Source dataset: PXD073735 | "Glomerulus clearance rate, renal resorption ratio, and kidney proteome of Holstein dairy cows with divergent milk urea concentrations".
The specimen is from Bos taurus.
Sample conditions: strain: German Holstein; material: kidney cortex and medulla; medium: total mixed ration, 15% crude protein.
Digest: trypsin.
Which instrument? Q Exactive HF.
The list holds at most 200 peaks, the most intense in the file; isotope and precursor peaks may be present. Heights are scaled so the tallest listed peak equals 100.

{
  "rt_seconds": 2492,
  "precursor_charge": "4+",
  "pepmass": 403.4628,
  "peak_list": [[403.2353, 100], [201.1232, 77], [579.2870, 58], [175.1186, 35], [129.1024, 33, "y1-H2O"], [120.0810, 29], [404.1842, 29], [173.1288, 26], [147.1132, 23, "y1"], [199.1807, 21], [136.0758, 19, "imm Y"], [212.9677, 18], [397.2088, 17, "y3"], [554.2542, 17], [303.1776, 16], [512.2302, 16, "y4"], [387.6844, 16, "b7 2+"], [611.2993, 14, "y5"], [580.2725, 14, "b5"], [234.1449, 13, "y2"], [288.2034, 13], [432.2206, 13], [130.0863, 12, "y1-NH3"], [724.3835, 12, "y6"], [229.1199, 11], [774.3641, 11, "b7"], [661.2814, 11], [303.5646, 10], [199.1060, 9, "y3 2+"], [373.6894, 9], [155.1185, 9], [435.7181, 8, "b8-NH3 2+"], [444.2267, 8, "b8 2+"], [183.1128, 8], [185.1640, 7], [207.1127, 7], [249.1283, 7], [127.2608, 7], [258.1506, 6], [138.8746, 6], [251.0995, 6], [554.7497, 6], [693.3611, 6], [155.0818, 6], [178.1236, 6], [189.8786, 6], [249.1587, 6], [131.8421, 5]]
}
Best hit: LNTNHGHILVDYSK
Estimated probability: 99%
Other candidates: none
Modified residues: none | Share of listed intensity explained: 27% | Bond coverage: 8 of 13 | From protein: Glucose-6-phosphate isomerase (GPI, Q3ZBD7) | Protein's organism: Bos taurus | Neutral mass: 1609.822 Da | Stretches of unproven order: L1-H5, G6-H7